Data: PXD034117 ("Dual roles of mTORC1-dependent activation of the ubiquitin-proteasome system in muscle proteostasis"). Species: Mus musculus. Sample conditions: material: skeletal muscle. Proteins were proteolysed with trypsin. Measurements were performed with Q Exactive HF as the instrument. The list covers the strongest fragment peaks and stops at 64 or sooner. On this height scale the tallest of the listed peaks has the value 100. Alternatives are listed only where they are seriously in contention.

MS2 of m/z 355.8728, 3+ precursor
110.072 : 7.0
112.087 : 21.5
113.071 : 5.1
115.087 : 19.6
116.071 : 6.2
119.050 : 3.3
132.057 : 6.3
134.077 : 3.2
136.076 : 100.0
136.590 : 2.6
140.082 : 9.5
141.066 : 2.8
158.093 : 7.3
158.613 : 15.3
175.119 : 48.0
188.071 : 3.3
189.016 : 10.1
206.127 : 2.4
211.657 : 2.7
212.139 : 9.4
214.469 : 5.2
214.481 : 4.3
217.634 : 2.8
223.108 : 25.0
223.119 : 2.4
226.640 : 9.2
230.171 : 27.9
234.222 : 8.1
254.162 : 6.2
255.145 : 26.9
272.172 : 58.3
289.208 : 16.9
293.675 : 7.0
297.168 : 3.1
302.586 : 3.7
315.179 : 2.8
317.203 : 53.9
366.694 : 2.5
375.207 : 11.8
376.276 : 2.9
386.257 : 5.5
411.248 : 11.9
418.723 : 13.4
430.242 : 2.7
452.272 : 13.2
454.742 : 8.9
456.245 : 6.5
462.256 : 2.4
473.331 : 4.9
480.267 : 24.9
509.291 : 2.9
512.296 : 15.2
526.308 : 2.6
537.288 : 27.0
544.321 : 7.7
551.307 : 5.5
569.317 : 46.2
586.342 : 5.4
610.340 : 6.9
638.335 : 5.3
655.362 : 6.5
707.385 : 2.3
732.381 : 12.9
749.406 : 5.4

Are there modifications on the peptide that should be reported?
Yes, specifically a TMT 6/10/11-plex tag on the N-terminus.

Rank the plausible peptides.
[TMT6plex]-SYGTRPR (very high)

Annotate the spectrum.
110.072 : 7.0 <?>
112.087 : 21.5 <immonium R-NH3>
113.071 : 5.1 <?>
115.087 : 19.6 <?>
116.071 : 6.2 <?>
119.050 : 3.3 <?>
132.057 : 6.3 <?>
134.077 : 3.2 <?>
136.076 : 100.0 <immonium Y>
136.590 : 2.6 <y2²⁺>
140.082 : 9.5 <?>
141.066 : 2.8 <?>
158.093 : 7.3 <y1-NH3>
158.613 : 15.3 <?>
175.119 : 48.0 <y1>
188.071 : 3.3 <?>
189.016 : 10.1 <?>
206.127 : 2.4 <y3-NH3²⁺>
211.657 : 2.7 <?>
212.139 : 9.4 <?>
214.469 : 5.2 <?>
214.481 : 4.3 <?>
217.634 : 2.8 <?>
223.108 : 25.0 <?>
223.119 : 2.4 <?>
226.640 : 9.2 <?>
230.171 : 27.9 <whole tag>
234.222 : 8.1 <?>
254.162 : 6.2 <y2-H2O>
255.145 : 26.9 <y2-NH3>
272.172 : 58.3 <y2>
289.208 : 16.9 <a1>
293.675 : 7.0 <y5²⁺>
297.168 : 3.1 <internal-GTR-H2O>
302.586 : 3.7 <?>
315.179 : 2.8 <internal-GTR>
317.203 : 53.9 <b1>
366.694 : 2.5 <y6-NH3²⁺>
375.207 : 11.8 <y6²⁺>
376.276 : 2.9 <?>
386.257 : 5.5 <?>
411.248 : 11.9 <y3-NH3>
418.723 : 13.4 <?>
430.242 : 2.7 <?>
452.272 : 13.2 <a2>
454.742 : 8.9 <?>
456.245 : 6.5 <?>
462.256 : 2.4 <b2-H2O>
473.331 : 4.9 <?>
480.267 : 24.9 <b2>
509.291 : 2.9 <a3>
512.296 : 15.2 <y4-NH3>
526.308 : 2.6 <?>
537.288 : 27.0 <b3>
544.321 : 7.7 <?>
551.307 : 5.5 <?>
569.317 : 46.2 <y5-NH3>
586.342 : 5.4 <y5>
610.340 : 6.9 <a4>
638.335 : 5.3 <b4>
655.362 : 6.5 <?>
707.385 : 2.3 <?>
732.381 : 12.9 <y6-NH3>
749.406 : 5.4 <y6>

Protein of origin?
Pigment epithelium-derived factor (Serpinf1, P97298), residues 160 to 166 (not unique: other genes encoding it, 1).

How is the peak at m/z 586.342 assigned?
That peak, m/z 586.342, is y5: the last 5 residues (GTRPR), charge 1+.

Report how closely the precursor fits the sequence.
theoretical_mz=355.8716; error=+3.4 ppm.